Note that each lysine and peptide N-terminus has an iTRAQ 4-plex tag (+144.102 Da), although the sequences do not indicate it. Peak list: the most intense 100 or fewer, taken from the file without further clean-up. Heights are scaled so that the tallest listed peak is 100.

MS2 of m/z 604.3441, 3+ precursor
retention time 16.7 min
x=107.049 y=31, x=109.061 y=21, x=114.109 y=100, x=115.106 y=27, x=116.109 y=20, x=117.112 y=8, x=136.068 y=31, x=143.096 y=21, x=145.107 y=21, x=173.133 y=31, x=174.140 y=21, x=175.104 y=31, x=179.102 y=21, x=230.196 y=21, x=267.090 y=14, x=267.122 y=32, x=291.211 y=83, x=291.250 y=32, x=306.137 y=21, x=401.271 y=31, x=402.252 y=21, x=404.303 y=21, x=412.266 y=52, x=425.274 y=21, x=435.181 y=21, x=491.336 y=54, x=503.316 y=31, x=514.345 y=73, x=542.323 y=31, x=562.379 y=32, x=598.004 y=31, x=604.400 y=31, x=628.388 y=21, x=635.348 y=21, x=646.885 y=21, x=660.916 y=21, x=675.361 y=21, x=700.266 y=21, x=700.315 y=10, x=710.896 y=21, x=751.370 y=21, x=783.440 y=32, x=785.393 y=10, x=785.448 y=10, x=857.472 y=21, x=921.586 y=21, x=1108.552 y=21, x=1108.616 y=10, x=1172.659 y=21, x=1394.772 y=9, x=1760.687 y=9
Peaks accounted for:
  291.211 y1 +K
  404.303 y2 +I
  491.336 y3 +S
  562.379 y4 +A
  1172.659 y10
  635.348 y11(2+) +P
  542.323 b4
  783.440 b7 +PSG
  230.196 a1
  401.271 a3
  514.345 a4
  145.107 tag ion
  114.109 reporter ion
  115.106 reporter ion
  116.109 reporter ion
  117.112 reporter ion
Interpretation: IGNIPSGHESLASIK
Confidence: 99%
Molecular formula: C74[13C]6H135N21[15N]2O24
Calculated mass: 1810.0192 Da
Mass error: -4.8 ppm
Backbone bonds with an ion: 7 of 14
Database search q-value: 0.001
Protein: Peroxidase (COLO4_10440, A0A1R3K8L4)
Taxon: Corchorus olitorius
Stretches of unproven order: I1-I4, S6-G7, H8-L11

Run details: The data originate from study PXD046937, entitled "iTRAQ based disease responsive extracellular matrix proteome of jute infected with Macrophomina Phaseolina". Source species: Corchorus olitorius. Sample conditions: run type: fraction series; material: seedling extracellular matrix; extract: CaCl2-extracted cell wall proteins; itraq mix: uninfected control (114), Macrophomina phaseolina infected 24 h (115), 48 h (116), 96 h (117); fraction: SCX fraction 6. Protein cleavage by trypsin. These spectra were measured on TripleTOF 6600.